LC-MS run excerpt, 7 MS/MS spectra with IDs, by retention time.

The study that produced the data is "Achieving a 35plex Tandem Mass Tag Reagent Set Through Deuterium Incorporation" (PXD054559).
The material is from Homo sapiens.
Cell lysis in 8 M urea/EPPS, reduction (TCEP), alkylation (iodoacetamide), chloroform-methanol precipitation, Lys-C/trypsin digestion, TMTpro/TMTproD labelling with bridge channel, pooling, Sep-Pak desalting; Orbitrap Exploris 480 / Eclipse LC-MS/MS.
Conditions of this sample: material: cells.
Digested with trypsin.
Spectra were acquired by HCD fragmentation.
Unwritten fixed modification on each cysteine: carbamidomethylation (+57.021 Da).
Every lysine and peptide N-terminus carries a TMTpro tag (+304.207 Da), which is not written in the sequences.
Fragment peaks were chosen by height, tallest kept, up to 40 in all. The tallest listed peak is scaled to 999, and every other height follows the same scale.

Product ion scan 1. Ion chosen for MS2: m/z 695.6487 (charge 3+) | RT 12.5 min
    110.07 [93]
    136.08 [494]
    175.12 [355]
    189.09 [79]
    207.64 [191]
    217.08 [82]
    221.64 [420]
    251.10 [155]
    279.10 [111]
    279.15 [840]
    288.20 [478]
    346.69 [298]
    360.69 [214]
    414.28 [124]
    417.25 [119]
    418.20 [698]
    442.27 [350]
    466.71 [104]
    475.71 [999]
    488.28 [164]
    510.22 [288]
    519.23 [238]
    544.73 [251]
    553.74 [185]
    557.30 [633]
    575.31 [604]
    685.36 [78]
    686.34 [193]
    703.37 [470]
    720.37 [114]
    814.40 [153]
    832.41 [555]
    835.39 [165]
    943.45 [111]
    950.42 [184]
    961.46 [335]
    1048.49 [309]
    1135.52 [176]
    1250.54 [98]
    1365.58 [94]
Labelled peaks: 175.12 y1 +R, 288.20 y2 +I, 417.25 y3 +E, 488.28 y4 +A, 575.31 y5 +S, 703.37 y6 +Q, 832.41 y7 +E, 961.46 y8 +E, 1048.49 y9 +S, 1135.52 y10 +S, 1250.54 y11 +D, 1365.58 y12 +D, 442.27 b1 +H, 221.64 b1++, 557.30 b2 +D, 279.15 b2++, 720.37 b3 +Y, 360.69 b3++, 835.39 b4 +D, 418.20 b4++, 950.42 b5 +D, 475.71 b5++, 519.23 b6++ +S, 685.36 y6-H2O, 686.34 y6-NH3, 814.40 y7-H2O, 943.45 y8-H2O, 466.71 b5-H2O++, 510.22 b6-H2O++, 553.74 b7-H2O++, 414.28 a1, 189.09 int SE-CO, 217.08 int SE, 251.10 int DY-CO, 279.10 int DY, 110.07 imm. H, 136.08 imm. Y
Candidate peptides: {"HDYDDSSEEQSAEIR": "99%"}
PTMs: only the fixed ones
Explained intensity: 94%
Species: Homo sapiens

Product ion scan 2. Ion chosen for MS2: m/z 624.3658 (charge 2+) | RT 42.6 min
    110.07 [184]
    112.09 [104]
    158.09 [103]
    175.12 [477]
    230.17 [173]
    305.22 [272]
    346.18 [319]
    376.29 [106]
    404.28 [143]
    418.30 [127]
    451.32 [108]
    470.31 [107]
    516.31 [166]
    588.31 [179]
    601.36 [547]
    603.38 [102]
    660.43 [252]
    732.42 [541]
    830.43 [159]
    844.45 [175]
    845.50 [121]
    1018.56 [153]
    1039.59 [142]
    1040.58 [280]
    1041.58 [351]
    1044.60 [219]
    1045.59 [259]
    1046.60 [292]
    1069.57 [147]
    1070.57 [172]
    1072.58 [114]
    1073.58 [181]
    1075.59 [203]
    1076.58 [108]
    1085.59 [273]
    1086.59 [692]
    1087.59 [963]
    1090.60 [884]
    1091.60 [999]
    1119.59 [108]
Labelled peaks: 175.12 y1 +R, 346.18 y3 +GN, 588.31 y5 +IE, 830.43 y7 +IE, 418.30 b1 +I, 660.43 b3 +IE, 158.09 y1-NH3, 112.09 imm. R-NH3, 305.22 tag ion
Candidate peptides: {"IIEIEGNR": "90%"}
PTMs: only the fixed ones
Explained intensity: 18%
Species: Homo sapiens

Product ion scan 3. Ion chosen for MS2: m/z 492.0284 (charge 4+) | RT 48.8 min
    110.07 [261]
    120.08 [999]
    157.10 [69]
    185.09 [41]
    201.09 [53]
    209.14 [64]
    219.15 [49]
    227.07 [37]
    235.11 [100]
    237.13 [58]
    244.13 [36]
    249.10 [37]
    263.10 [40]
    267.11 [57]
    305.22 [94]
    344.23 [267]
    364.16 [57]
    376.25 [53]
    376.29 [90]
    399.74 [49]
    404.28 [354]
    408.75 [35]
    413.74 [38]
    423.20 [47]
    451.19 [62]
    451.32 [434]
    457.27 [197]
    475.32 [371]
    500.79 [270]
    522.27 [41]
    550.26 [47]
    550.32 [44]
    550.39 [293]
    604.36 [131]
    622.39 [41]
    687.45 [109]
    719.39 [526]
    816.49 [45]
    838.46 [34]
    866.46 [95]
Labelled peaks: 451.32 y1 +K, 550.39 y2 +V, 687.45 y3 +H, 344.23 y3++, 816.49 y4 +E, 408.75 y4++, 457.27 y5++ +P, 500.79 y6++ +S, 550.32 y7++ +V, 404.28 b1 +V, 475.32 b2 +A, 604.36 b3 +E, 719.39 b4 +D, 866.46 b5 +F, 399.74 y4-H2O++, 376.29 a1, 838.46 a5, 157.10 int SP-CO, 185.09 int SP, 201.09 int AE, 209.14 int HV-CO, 235.11 int DF-CO, 237.13 int HV, 249.10 int EH-H2O, 263.10 int DF, 267.11 int EH, 364.16 int PEH, 451.19 int SPEH, 110.07 imm. H, 120.08 imm. F, 305.22 tag ion
Candidate peptides: {"VAEDFVSPEHVK": "99%"}
PTMs: only the fixed ones
Explained intensity: 93%

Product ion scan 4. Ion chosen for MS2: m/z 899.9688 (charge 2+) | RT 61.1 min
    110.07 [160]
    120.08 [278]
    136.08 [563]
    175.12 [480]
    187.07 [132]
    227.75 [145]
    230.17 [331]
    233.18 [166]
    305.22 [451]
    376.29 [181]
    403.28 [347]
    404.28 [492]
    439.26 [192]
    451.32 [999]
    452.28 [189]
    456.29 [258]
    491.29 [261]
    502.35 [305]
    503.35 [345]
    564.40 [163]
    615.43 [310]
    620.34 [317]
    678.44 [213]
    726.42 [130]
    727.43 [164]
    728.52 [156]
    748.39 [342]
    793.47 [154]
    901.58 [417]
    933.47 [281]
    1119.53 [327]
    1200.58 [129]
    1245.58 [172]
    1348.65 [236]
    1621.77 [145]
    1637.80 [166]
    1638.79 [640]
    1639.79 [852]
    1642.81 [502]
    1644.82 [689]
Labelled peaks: 175.12 y1 +R, 456.29 y4 +PIA, 726.42 y7 +NGV, 1200.58 y11, 452.28 b1 +F, 439.26 y4-NH3, 120.08 imm. F, 305.22 tag ion
Candidate peptides: {"FFSEEENGVPIAR": "90%"}
PTMs: only the fixed ones
Explained intensity: 16%
Species: Homo sapiens
Likely interfering peptide: WEQGQADYM(+15.99)GADSFDNIK, 3+, precursor 900.43. Ions: 451.32 y1, 564.40 y2, 620.34 b2, 678.44 y3, 748.39 b3, 793.47 y4, 933.47 b5, 1119.53 b7

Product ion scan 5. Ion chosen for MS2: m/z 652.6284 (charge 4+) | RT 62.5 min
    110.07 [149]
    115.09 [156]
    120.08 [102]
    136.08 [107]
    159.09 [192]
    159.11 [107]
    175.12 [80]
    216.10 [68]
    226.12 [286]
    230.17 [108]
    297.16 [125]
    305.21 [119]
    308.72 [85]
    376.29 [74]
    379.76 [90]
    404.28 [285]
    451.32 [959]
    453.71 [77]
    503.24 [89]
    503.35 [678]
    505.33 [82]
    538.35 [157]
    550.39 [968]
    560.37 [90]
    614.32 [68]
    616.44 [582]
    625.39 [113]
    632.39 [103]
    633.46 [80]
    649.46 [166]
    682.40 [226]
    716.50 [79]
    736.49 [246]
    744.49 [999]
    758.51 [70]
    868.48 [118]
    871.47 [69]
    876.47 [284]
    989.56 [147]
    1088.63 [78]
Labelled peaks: 451.32 y1 +K, 550.39 y2 +V, 649.46 y3 +V, 736.49 y4 +S, 404.28 b1 +V, 503.35 b2 +V, 616.44 b3 +L, 744.49 b4 +Q, 376.29 a1, 716.50 a4, 216.10 int SQ, 226.12 int QP, 297.16 int PQA, 305.21 tag ion
Candidate peptides: {"VVLQPQAGSSQGASSGLSVVK": "90%"}
PTMs: only the fixed ones
Explained intensity: 65%
Species: Homo sapiens

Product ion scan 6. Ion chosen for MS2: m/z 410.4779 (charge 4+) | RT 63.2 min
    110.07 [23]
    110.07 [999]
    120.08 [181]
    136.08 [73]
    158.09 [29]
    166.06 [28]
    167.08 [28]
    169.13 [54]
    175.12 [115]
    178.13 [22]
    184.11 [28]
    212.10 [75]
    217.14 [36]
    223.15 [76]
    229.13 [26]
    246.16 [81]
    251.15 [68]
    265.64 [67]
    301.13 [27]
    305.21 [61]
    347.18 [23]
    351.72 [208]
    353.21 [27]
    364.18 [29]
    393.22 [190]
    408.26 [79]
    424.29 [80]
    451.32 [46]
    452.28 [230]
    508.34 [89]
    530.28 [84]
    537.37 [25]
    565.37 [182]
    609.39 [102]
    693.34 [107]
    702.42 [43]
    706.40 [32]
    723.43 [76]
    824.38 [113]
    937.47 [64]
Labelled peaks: 175.12 y1 +R, 246.16 y2 +A, 393.22 y3 +F, 530.28 y4 +H, 265.64 y4++, 693.34 y5 +Y, 347.18 y5++, 824.38 y6 +M, 937.47 y7 +L, 452.28 b1 +F, 565.37 b2 +I, 702.42 b3 +H, 351.72 b3++, 408.26 b4++ +L, 158.09 y1-NH3, 229.13 y2-NH3, 424.29 a1, 537.37 a2, 223.15 int IH-CO, 251.15 int IH, 301.13 int YH, 110.07 imm. H, 120.08 imm. F, 136.08 imm. Y, 305.21 tag ion
Candidate peptides: {"FIHLMYHFAR": "99%"}
PTMs: only the fixed ones
Explained intensity: 82%
Species: Homo sapiens

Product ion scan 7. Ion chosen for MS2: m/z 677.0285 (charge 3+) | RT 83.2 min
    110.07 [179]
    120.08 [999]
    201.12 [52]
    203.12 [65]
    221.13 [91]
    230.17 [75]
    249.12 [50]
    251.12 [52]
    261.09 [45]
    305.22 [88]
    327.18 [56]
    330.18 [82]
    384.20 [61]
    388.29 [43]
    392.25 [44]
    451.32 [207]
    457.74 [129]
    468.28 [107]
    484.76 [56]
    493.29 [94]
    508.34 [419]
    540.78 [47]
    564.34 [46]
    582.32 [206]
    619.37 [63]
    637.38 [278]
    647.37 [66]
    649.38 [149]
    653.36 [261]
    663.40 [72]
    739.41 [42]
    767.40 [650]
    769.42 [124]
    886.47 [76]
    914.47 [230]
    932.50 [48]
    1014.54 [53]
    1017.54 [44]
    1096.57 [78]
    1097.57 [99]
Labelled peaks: 451.32 y1 +K, 508.34 y2 +G, 637.38 y3 +E, 468.28 b1 +Y, 582.32 b2 +N, 653.36 b3 +A, 767.40 b4 +N, 914.47 b5 +F, 619.37 y3-H2O, 1096.57 b7-H2O, 739.41 a4, 886.47 a5, 201.12 int VT, 221.13 int TF-CO, 249.12 int TF, 261.09 int ME, 120.08 imm. F, 305.22 tag ion, 1097.57 b7-H2O iso1
Candidate peptides: {"YNANFVTFMEGK": "99%"}
PTMs: only the fixed ones
Explained intensity: 72%
Species: Homo sapiens